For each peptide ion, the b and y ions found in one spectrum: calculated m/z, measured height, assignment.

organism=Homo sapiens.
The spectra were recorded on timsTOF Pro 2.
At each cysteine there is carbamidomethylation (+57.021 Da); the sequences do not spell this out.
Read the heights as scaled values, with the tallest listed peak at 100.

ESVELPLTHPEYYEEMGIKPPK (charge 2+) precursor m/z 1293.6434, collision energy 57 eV
mz=316.150 int=68 "b3"; mz=341.218 int=89 "y3"; mz=469.313 int=100 "y4"; mz=558.277 int=65 "b5"; mz=639.419 int=51 "y6"; mz=768.414 int=29 "b7"; mz=770.459 int=66 "y7"; mz=869.461 int=42 "b8"; mz=899.502 int=73 "y8"; mz=1006.520 int=33 "b9"

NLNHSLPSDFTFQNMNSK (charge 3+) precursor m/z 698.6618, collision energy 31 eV
mz=434.703 int=49 "y7 2+"; mz=479.228 int=43 "y4"; mz=479.236 int=29 "b4"; mz=485.227 int=32 "y8 2+"; mz=489.736 int=50 "b9 2+"; mz=558.761 int=55 "y9 2+"; mz=563.270 int=33 "b10 2+"; mz=566.268 int=30 "b5"; mz=593.271 int=32 "y5"; mz=679.352 int=100 "b6"
mz=687.328 int=43 "b12 2+"; mz=708.317 int=57 "y12 2+"; mz=721.330 int=62 "y6"; mz=751.357 int=31 "b13 2+"; mz=863.437 int=6 "b8"; mz=868.398 int=44 "y7"; mz=969.446 int=31 "y8"; mz=978.464 int=49 "b9"; mz=1116.514 int=22 "y9"; mz=1125.532 int=28 "b10"
mz=1226.580 int=13 "b11"

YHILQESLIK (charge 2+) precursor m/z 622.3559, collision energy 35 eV
mz=260.197 int=39 "y2"; mz=301.130 int=100 "b2"; mz=414.214 int=71 "b3"; mz=460.313 int=73 "y4"; mz=527.298 int=32 "b4"; mz=589.356 int=52 "y5"; mz=655.356 int=26 "b5"; mz=717.414 int=24 "y6"; mz=784.399 int=36 "b6"; mz=830.498 int=83 "y7"
mz=871.431 int=40 "b7"; mz=943.582 int=37 "y8"; mz=984.515 int=38 "b8"; mz=1097.599 int=23 "b9"

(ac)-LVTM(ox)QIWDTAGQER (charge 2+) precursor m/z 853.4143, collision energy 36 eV
mz=304.162 int=66 "y2"; mz=432.220 int=26 "y3"; mz=489.242 int=47 "y4"; mz=560.279 int=40 "y5"; mz=661.326 int=33 "y6"; mz=776.353 int=29 "y7"; mz=962.433 int=100 "y8"; mz=1075.517 int=55 "y9"; mz=1203.575 int=32 "y10"; mz=1217.587 int=24 "b10"
mz=1274.609 int=21 "b11"

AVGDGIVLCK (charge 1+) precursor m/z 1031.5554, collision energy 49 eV
mz=513.267 int=65 "b6"; mz=519.296 int=67 "y4"; mz=612.335 int=39 "b7"; mz=632.380 int=51 "y5"; mz=689.401 int=100 "y6"; mz=725.419 int=51 "b8"; mz=804.428 int=19 "y7"; mz=861.450 int=42 "y8"; mz=885.450 int=24 "b9"

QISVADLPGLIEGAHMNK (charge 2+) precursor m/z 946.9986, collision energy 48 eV
mz=242.150 int=13 "b2"; mz=329.182 int=77 "b3"; mz=392.196 int=35 "y3"; mz=428.250 int=47 "b4"; mz=499.287 int=29 "b5"; mz=529.255 int=55 "y4"; mz=600.292 int=38 "y5"; mz=614.314 int=50 "b6"; mz=657.314 int=54 "y6"; mz=727.398 int=48 "b7"
mz=786.356 int=100 "y7"; mz=881.473 int=14 "b9"; mz=899.440 int=19 "y8"; mz=1012.524 int=62 "y9"; mz=1069.546 int=44 "y10"; mz=1166.599 int=50 "y11"; mz=1279.683 int=37 "y12"; mz=1394.710 int=21 "y13"

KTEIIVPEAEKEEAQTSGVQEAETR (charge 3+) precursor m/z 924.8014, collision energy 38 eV
mz=585.361 int=69 "b5"; mz=684.374 int=75 "b12 2+"; mz=684.429 int=33 "b6"; mz=733.348 int=46 "y6"; mz=748.896 int=100 "b13 2+"; mz=784.414 int=50 "b14 2+"; mz=889.437 int=41 "y8"; mz=898.967 int=66 "b16 2+"; mz=976.469 int=49 "y9"; mz=1020.528 int=81 "b19 2+"
mz=1044.988 int=96 "y19 2+"; mz=1077.517 int=40 "y10"; mz=1151.064 int=62 "y21 2+"; mz=1205.576 int=43 "y11"; mz=1322.651 int=54 "y24 2+"; mz=1496.784 int=27 "b13"; mz=1534.698 int=27 "y14"

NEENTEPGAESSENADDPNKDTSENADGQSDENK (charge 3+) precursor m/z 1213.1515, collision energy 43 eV
mz=487.178 int=38 "b4"; mz=588.226 int=33 "b5"; mz=717.269 int=68 "b6"; mz=1071.422 int=23 "b10"; mz=1132.463 int=56 "y21 2+"; mz=1461.093 int=41 "y28 2+"; mz=1576.138 int=100 "y30 2+"

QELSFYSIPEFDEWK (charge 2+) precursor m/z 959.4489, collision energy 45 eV
mz=371.193 int=73 "b3"; mz=458.225 int=100 "b4"; mz=577.262 int=37 "y4"; mz=605.293 int=21 "b5"; mz=724.330 int=29 "y5"; mz=768.356 int=29 "b6"; mz=853.373 int=56 "y6"; mz=950.425 int=59 "y7"; mz=968.472 int=35 "b8"; mz=1063.510 int=46 "y8"
mz=1065.525 int=57 "b9"; mz=1150.542 int=33 "y9"; mz=1313.605 int=18 "y10"; mz=1460.673 int=16 "y11"; mz=1547.705 int=26 "y12"

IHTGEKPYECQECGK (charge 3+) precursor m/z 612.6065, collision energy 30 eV
mz=251.150 int=60 "b2"; mz=352.198 int=76 "b3"; mz=364.165 int=36 "y3"; mz=585.731 int=58 "y9 2+"; mz=666.357 int=72 "b6"; mz=742.811 int=99 "y12 2+"; mz=781.297 int=14 "y6"; mz=793.335 int=86 "y13 2+"; mz=910.339 int=100 "y7"; mz=1170.455 int=43 "y9"

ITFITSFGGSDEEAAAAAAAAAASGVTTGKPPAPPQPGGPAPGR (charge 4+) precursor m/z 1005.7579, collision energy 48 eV
mz=475.292 int=89 "b4"; mz=515.775 int=86 "y11 2+"; mz=576.339 int=76 "b5"; mz=648.346 int=42 "y14 2+"; mz=663.371 int=70 "b6"; mz=708.379 int=56 "y8"; mz=841.952 int=93 "y18 2+"; mz=924.483 int=47 "b9"; mz=933.490 int=69 "y10"; mz=963.513 int=67 "y21 2+"
mz=999.032 int=97 "y22 2+"; mz=1030.543 int=100 "y11"; mz=1034.550 int=27 "y23 2+"; mz=1070.069 int=61 "y24 2+"; mz=1105.587 int=91 "y25 2+"; mz=1198.633 int=44 "y13"; mz=1212.143 int=56 "y28 2+"; mz=1255.584 int=27 "b12"; mz=1295.686 int=70 "y14"; mz=1384.627 int=44 "b13"
mz=1526.701 int=29 "b15"

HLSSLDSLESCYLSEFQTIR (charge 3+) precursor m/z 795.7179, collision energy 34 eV
mz=389.251 int=48 "y3"; mz=491.746 int=61 "b9 2+"; mz=517.309 int=56 "y4"; mz=535.262 int=60 "b10 2+"; mz=664.378 int=53 "y5"; mz=740.357 int=33 "b7"; mz=753.351 int=32 "b13 2+"; mz=766.856 int=40 "y12 2+"; mz=823.398 int=45 "y13 2+"; mz=853.441 int=100 "b8"
mz=880.452 int=92 "y7"; mz=924.428 int=86 "y15 2+"; mz=982.484 int=37 "b9"; mz=993.536 int=36 "y8"; mz=1156.600 int=40 "y9"; mz=1316.630 int=38 "y10"